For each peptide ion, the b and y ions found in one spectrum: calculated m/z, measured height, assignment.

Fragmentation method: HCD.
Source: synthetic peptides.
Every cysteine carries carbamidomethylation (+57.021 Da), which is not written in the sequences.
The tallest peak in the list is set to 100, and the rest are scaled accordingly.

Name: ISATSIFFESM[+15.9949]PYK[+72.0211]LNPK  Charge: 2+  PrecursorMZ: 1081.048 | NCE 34
147.113	42	y(1)
201.123	48	b(2)
244.166	71	y(2)
358.208	45	y(3)
460.240	20	b(5)
471.293	32	y(4)
671.409	28	y(5)
931.525	100	y(7)
1165.592	37	y(9)
1294.635	30	y(10)
1441.703	33	y(11)

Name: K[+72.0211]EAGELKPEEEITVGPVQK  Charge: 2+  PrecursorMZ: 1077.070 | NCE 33
147.113	9	y(1)
275.171	31	y(2)
330.166	27	b(2)
401.203	27	b(3)
458.225	11	b(4)
471.293	32	y(4)
528.314	91	y(5)
587.267	37	b(5)
627.382	25	y(6)
656.817	5	b(11) 2+
700.351	26	b(6)
713.359	5	b(12) 2+
727.398	5	y(13) 2+
728.430	26	y(7)
828.446	23	b(7)
841.514	5	y(8)
912.491	10	y(17) 2+
970.557	9	y(9)
1312.627	9	b(11)
1325.695	100	y(12)
1425.711	10	b(12)
1453.790	18	y(13)
1526.758	11	b(13)
1566.874	6	y(14)
1625.827	13	b(14)
1682.848	6	b(15)
1752.938	5	y(16)
1878.969	7	b(17)

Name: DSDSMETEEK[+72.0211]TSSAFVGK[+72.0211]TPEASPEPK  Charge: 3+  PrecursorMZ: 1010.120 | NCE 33
147.113	13	y(1)
187.108	9	y(3) 2+
244.166	59	y(2)
405.125	11	b(4)
470.261	38	y(4)
557.293	29	y(5)
628.330	13	y(6)
854.425	100	y(8)
955.473	47	y(9)
1155.589	15	y(10)
1212.611	80	y(11)
1311.679	13	y(12)

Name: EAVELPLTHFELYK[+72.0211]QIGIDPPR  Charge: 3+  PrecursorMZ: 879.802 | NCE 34
175.119	12	y(1)
201.087	15	b(2)
272.172	2	y(2)
300.155	7	b(3)
369.224	100	y(3)
429.198	5	b(4)
484.251	3	y(4)
542.282	1	b(5)
597.336	2	y(5)
654.357	18	y(6)
767.441	9	y(7)
853.467	1	b(8)
892.970	1	y(14) 2+
895.500	8	y(8)
943.494	1	y(15) 2+
990.525	1	b(9)
1048.562	4	y(17) 2+
1095.616	5	y(9)
1105.104	1	y(18) 2+
1137.594	1	b(10)
1169.626	1	y(19) 2+
1183.618	1	b(20) 2+
1258.679	4	y(10)
1266.636	3	b(11)
1371.763	3	y(11)
1379.721	3	b(12)
1500.806	3	y(12)
1542.784	4	b(13)
1647.874	3	y(13)
1742.900	1	b(14)
1784.933	1	y(14)

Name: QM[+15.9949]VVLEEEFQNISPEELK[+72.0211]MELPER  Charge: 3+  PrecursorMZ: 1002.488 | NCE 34
175.119	36	y(1)
401.214	100	y(3)
514.298	44	y(4)
643.341	28	y(5)
721.863	10	y(11) 2+
765.379	4	y(12) 2+
774.381	47	y(6)
974.498	35	y(7)
1087.582	17	y(8)
1216.624	17	y(9)
1345.667	13	y(10)
1442.720	89	y(11)
1529.752	67	y(12)
1642.836	5	y(13)

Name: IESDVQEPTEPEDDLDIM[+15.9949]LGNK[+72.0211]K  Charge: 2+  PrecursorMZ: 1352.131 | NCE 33
243.134	100	b(2)
347.229	51	y(2)
445.193	66	b(4)
461.272	17	y(3)
518.293	64	y(4)
544.261	32	b(5)
631.377	33	y(5)
672.320	27	b(6)
778.413	58	y(6)
891.497	37	y(7)
1006.524	17	y(8)
1575.757	51	y(13)

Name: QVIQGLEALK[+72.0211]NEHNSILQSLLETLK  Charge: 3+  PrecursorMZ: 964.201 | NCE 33
147.113	30	y(1)
228.134	100	b(2)
260.197	23	y(2)
341.218	36	b(3)
361.245	43	y(3)
490.287	35	y(4)
526.298	5	b(5)
603.371	27	y(5)
716.455	9	y(6)
748.428	6	y(13) 2+
803.487	33	y(7)
839.462	7	b(8)
869.970	12	y(15) 2+
931.546	18	y(8)
970.028	24	y(16) 2+
1026.570	18	y(17) 2+
1044.630	36	y(9)
1062.089	18	y(18) 2+
1126.610	27	y(19) 2+
1157.714	12	y(10)
1183.152	8	y(20) 2+
1211.663	46	y(21) 2+
1244.746	26	y(11)
1275.692	9	y(22) 2+
1332.234	20	y(23) 2+
1358.789	24	y(12)
1495.848	25	y(13)
1624.891	12	y(14)
1733.882	4	b(15)
1738.933	17	y(15)
1939.049	8	y(16)

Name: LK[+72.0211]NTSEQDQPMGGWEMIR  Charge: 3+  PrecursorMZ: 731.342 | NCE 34
175.119	27	y(1)
288.203	12	y(2)
314.207	26	b(2)
428.250	13	b(3)
437.219	8	b(7) 2+
529.298	13	b(4)
538.754	11	y(9) 2+
548.286	13	y(4)
745.373	12	b(6)
791.387	21	y(6)
848.408	75	y(7)
979.449	29	y(8)
1076.502	100	y(9)

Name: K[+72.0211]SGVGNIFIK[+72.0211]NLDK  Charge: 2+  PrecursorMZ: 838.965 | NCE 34
147.113	30	y(1)
262.140	25	y(2)
288.155	50	b(2)
345.177	100	b(3)
375.224	13	y(3)
444.245	17	b(4)
489.267	51	y(4)
615.310	8	b(6)
689.383	79	y(5)
728.394	12	b(7)
802.467	46	y(6)
949.535	78	y(7)
1062.619	21	y(8)
1176.662	15	y(9)
1233.684	72	y(10)
1332.752	7	y(11)
1389.774	28	y(12)
1476.806	24	y(13)
1530.816	4	b(13)

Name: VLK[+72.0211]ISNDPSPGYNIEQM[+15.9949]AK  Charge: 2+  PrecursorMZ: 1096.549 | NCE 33
147.113	6	y(1)
213.160	7	b(2)
365.185	5	y(3)
413.276	100	b(3)
493.244	6	y(4)
526.360	5	b(4)
622.286	6	y(5)
849.413	5	y(7)
850.430	4	b(15) 2+
1069.498	6	y(9)
1166.551	22	y(10)
1350.636	13	y(12)
1666.738	4	y(15)

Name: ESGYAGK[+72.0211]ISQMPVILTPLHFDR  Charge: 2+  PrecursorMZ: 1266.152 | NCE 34
175.119	87	y(1)
437.214	31	y(3)
574.273	36	y(4)
687.357	37	y(5)
784.410	86	y(6)
885.458	37	y(7)
998.542	35	y(8)
1307.747	100	y(11)
1653.878	39	y(14)

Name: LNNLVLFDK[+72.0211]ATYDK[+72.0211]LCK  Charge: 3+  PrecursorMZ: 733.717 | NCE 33
147.113	29	y(1)
228.134	75	b(2)
342.177	100	b(3)
420.228	3	y(3)
455.261	37	b(4)
554.330	34	b(5)
667.414	11	b(6)
814.482	10	b(7)
929.509	8	b(8)

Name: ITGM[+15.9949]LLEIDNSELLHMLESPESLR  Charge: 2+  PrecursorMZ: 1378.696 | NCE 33
175.119	25	y(1)
215.139	7	b(2)
272.160	11	b(3)
288.203	11	y(2)
375.235	20	y(3)
419.196	52	b(4)
504.278	43	y(4)
532.280	31	b(5)
601.330	47	y(5)
645.364	8	b(6)
688.362	89	y(6)
774.407	14	b(7)
817.405	42	y(7)
877.941	9	y(15) 2+
887.491	5	b(8)
930.489	63	y(8)
935.454	3	y(16) 2+
991.996	5	y(17) 2+
1056.518	6	y(18) 2+
1061.530	75	y(9)
1113.060	6	y(19) 2+
1169.602	4	y(20) 2+
1198.589	100	y(10)
1203.593	3	b(11)
1271.630	4	y(22) 2+
1311.673	50	y(11)
1332.635	3	b(12)
1424.757	28	y(12)
1553.799	17	y(13)
1640.831	18	y(14)
1695.862	3	b(15)
1754.874	27	y(15)
1869.901	34	y(16)
1982.985	18	y(17)